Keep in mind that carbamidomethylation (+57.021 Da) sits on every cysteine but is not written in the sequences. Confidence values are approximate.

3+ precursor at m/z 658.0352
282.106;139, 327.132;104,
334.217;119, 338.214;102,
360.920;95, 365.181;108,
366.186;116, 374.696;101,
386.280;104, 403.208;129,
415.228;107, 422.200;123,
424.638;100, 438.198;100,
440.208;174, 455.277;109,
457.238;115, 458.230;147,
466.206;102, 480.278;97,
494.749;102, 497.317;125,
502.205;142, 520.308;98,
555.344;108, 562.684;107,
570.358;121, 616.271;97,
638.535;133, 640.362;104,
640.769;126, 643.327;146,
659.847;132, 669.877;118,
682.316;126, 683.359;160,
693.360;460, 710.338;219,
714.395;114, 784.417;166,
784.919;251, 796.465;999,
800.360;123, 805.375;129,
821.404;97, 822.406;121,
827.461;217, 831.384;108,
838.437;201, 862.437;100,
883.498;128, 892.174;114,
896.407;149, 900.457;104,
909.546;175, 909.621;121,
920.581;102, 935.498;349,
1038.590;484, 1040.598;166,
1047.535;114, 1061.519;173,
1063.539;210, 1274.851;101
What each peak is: 334.22 b6(2+), 365.18 y3, 455.28 b8(2+), 457.24 int. LQSQ, 497.32 b4, 640.36 b11(2+), 693.36 y6, 796.47 b7, 821.40 y7, 909.55 b8, 1038.59 b9, 1063.54 y9
Peptide call: RVLQGLEIELQSQLSMK
Reliability: firm
Mods: none
Theoretical neutral mass: 1971.0823 Da
Species: Homo sapiens

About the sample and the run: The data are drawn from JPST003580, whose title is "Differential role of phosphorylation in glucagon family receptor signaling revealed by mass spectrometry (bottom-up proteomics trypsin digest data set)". Sample source (organism): Homo sapiens. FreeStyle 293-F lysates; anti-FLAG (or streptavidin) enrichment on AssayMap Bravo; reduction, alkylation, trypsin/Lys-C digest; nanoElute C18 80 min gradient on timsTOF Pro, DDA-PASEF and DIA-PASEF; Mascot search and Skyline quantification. The sample: strain: FreeStyle 293-F; material: cells; treatment: glucagon (1-29); dose: 1 µM; time: 10 min. The sample was digested using trypsin.